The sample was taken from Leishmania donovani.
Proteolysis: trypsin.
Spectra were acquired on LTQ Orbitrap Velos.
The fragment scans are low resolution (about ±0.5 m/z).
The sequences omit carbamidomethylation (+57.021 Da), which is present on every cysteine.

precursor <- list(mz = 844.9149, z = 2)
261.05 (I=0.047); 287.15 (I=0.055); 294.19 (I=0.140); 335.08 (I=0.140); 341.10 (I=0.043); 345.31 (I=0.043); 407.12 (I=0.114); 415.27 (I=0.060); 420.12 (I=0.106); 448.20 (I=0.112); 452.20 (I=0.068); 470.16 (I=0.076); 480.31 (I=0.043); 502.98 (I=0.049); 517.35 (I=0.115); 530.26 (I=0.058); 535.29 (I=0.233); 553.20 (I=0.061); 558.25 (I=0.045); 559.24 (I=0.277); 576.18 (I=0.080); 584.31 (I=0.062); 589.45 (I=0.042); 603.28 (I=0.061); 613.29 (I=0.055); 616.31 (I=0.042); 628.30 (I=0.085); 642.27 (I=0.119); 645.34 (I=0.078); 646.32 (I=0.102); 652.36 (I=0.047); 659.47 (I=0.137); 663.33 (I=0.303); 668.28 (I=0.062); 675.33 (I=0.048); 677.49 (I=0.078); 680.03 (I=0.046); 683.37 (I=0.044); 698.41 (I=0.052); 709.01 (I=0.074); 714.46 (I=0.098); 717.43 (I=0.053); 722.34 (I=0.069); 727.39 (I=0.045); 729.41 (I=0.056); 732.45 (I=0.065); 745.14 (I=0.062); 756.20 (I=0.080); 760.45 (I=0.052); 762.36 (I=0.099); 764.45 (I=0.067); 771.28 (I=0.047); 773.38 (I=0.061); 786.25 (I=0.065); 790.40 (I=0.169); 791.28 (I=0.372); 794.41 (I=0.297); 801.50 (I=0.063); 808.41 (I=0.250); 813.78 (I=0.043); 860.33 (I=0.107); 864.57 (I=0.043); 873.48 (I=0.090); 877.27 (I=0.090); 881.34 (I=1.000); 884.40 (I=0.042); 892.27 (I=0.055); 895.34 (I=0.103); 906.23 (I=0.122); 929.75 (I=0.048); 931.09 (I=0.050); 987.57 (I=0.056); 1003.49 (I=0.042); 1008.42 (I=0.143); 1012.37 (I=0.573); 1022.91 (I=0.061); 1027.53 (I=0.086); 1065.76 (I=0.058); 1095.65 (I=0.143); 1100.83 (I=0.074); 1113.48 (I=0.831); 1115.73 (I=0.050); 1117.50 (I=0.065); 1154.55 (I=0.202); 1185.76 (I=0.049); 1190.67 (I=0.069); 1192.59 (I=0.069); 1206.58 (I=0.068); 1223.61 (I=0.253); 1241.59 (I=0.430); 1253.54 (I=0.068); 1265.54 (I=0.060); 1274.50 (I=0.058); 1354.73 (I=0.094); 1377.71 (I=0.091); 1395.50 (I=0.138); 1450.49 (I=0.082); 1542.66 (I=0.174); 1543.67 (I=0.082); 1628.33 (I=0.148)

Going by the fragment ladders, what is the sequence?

With a charge of 2+, the precursor at m/z 844.9149 amounts to 1687.815 Da as a neutral molecule.

y series, C-terminal end first, starting from the mass of water plus a proton (19.018):
y2 294.19: +275.17 = a gap consistent with C(+57.02) + D, or F + K/Q, or K/Q + M(+15.99)
y3 407.12: +112.93 = L/I
y4 535.29: +128.17 = K/Q
y5 663.33: +128.04 = K/Q
y6 794.41: +131.08 = M
y7 881.34: +86.93 = S
y8 1012.37: +131.03 = M
y9 1113.48: +101.11 = T
y10 1241.59: +128.11 = K/Q
y11 1354.73: +113.14 = L/I
The gap from the last y ion to the whole peptide (MH+) is 334.09, which corresponds to a stretch that the mass alone does not identify

In the b series, reading runs from the N-terminus and begins at a proton (1.007):
b 335.08: +334.07 = a stretch that the mass alone does not identify
b 448.20: +113.12 = L/I
b 576.18: +127.98 = K/Q
b 808.41: +232.23 = a gap consistent with M + T
b 895.34: +86.93 = S
b 1154.55: +259.21 = a gap consistent with C(+57.02) + V, or K/Q + M
b 1395.50: +240.95 = a gap consistent with K/Q + L/I
b 1542.66: +147.16 = F
From the end of the b ladder to the whole peptide (MH+, less water): 128.15 = K/Q

From these steps alone: <334.07>L(K/Q)TMSM(K/Q)(K/Q)LF(K/Q). Any L could be I.

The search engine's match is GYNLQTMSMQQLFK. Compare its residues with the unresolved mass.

Gap 334.07 -> GYN (334.128)
Its calculated mass is 1687.806 Da, and the precursor gives 1687.815.

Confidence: almost certain, 99%
Peak assignments: y2 294.19, y3 407.12, y4 535.29, y5 663.33, y6 794.41, y7 881.34, y8 1012.37, y9 1113.48, y10 1241.59, y11 1354.73, b3 335.08, b4 448.20, b5 576.18, b7 808.41, b8 895.34, b10 1154.55, b12 1395.50, b13 1542.66, y4-H2O 517.35, y5-H2O 645.34, y5-NH3 646.32, y10-H2O 1223.61, b5-H2O 558.25, b5-NH3 559.24, b7-H2O 790.40, b7-NH3 791.28, b8-H2O 877.27, b9-H2O 1008.42, b11-NH3 1265.54, a4 420.12, b13 M+1 1543.67